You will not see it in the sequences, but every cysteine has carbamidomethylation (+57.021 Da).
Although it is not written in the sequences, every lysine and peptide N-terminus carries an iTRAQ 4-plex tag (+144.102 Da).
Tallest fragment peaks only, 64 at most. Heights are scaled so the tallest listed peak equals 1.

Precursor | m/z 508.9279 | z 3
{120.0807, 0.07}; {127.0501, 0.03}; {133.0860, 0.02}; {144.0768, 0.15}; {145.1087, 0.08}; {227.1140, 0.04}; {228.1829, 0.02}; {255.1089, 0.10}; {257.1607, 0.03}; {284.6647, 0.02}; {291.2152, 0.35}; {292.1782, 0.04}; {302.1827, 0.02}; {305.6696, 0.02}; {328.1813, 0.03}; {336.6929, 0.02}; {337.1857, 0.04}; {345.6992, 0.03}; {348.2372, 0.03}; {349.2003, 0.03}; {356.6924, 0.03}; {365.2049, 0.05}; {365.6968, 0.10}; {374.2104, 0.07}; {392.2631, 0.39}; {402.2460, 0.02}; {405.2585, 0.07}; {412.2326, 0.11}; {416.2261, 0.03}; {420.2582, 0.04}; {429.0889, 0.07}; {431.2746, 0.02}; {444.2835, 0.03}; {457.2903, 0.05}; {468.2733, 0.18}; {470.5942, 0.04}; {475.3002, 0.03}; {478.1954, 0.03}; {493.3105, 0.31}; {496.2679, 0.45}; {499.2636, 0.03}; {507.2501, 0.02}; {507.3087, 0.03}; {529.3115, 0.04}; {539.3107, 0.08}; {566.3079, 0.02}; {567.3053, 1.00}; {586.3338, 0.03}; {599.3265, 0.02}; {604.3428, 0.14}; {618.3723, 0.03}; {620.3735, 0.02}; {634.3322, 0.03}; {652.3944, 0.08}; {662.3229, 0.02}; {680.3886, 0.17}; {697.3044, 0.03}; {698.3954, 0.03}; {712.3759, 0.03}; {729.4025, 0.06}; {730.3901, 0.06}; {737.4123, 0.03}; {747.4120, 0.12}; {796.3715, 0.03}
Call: FGFAIGS(+79.97)QTTK - 98%
Mods: phosphorylation on S7; Molecular formula: C61[13C]6H106N15[15N]2O21P; Protein match: PEST proteolytic signal-containing nuclear protein (PCNP, Q8WW12)
Interpreted peaks: imm F at 120.0807, intact tag at 145.1087, y1 at 291.2152, b1 at 292.1782, y4-H2O^2 at 302.1827, y5-H3PO4^2 at 345.6992, b2 at 349.2003, y6-H3PO4^2 at 374.2104, y2 at 392.2631, a3 at 468.2733, y3-H2O at 475.3002, y3 at 493.3105, b3 at 496.2679, a4 at 539.3107, b4 at 567.3053, y4-NH3 at 604.3428, a5 at 652.3944, b5 at 680.3886, b6 at 737.4123, y6-H3PO4 at 747.4120

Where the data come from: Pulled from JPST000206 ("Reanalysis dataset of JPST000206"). Sample species: Homo sapiens. Conditions of this sample: strain: HCT116; material: cells; extract: IMAC phosphopeptide enrichment; itraq mix: metastatic clone (116, 117) and non-metastatic parent clone (114, 115). Cleaved with trypsin. What were the spectra measured on? LTQ Orbitrap Velos.